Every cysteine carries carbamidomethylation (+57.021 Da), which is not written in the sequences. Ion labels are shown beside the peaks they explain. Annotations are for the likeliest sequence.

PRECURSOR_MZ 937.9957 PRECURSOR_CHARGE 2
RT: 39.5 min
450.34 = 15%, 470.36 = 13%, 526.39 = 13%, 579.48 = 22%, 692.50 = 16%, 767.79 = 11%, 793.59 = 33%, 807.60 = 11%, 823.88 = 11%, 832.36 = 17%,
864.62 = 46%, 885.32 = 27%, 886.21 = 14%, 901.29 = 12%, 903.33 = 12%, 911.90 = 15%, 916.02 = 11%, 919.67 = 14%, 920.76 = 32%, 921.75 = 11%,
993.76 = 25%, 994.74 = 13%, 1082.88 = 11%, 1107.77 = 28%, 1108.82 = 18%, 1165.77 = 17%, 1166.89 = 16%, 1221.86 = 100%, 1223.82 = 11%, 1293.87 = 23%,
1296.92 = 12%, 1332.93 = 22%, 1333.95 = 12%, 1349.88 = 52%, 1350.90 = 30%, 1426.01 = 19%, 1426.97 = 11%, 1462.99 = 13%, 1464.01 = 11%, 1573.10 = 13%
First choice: no peptide assigned

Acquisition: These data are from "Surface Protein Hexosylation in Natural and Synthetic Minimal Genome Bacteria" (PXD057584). The study covers Mycoplasmoides genitalium G37 and Mycoplasma mycoides subsp. capri str. GM12. The sample: strain: JCVI-Syn3A; material: membrane-enriched cell fraction; genotype: synthetic minimal genome; medium: SP4 medium with 3 mg/mL maltose; time: stationary phase; extract: trypsin/Lys-C digest, C18 cleanup. The protein sample was treated with trypsin for digestion. Instrument: LTQ Orbitrap Velos Pro. Fragment m/z values are accurate only to about 0.5.